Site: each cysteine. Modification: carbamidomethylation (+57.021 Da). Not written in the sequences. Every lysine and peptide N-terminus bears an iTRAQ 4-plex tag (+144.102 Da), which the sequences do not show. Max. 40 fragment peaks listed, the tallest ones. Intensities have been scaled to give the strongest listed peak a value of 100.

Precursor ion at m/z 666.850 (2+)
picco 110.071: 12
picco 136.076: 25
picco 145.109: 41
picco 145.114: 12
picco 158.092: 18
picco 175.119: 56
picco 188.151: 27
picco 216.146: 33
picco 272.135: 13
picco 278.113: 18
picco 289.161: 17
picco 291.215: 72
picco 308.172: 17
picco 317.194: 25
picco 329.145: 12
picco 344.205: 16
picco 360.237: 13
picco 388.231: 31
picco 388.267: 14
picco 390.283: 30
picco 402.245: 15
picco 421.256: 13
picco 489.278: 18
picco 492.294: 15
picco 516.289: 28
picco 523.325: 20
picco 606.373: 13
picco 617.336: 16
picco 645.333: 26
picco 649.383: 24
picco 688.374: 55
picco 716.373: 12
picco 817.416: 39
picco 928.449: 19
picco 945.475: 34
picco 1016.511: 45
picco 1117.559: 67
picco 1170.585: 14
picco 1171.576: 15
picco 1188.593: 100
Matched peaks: 175.12 -> y1, 289.16 -> y3, 402.25 -> y4, 489.28 -> y5, 617.34 -> y6, 688.37 -> y7, 817.42 -> y8, 945.48 -> y9, 1016.51 -> y10, 1117.56 -> y11, 216.15 -> b1, 317.19 -> b2, 388.23 -> b3, 516.29 -> b4, 645.33 -> b5, 716.37 -> b6, 158.09 -> y1-NH3, 272.14 -> y3-NH3, 928.45 -> y9-NH3, 188.15 -> a1, 360.24 -> a3, 329.15 -> internal AQE, 145.11 -> tag ion
Match: ATAQEAQSLGGR, 0.99
Formula: C51[13C]3H93N18[15N]O20
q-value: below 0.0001
Protein: Dehydrogenase/reductase SDR family member 1 (Dhrs1, Q99L04)
Position in protein: 46-57
Order taken from the database: none

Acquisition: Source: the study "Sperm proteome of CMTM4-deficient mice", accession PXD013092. The origin of the sample is Mus musculus. The sample: material: sperm; itraq mix: Cmtm4 knockout and wild type. The sample was digested using trypsin. The mass spectrometer used for acquisition was Q Exactive.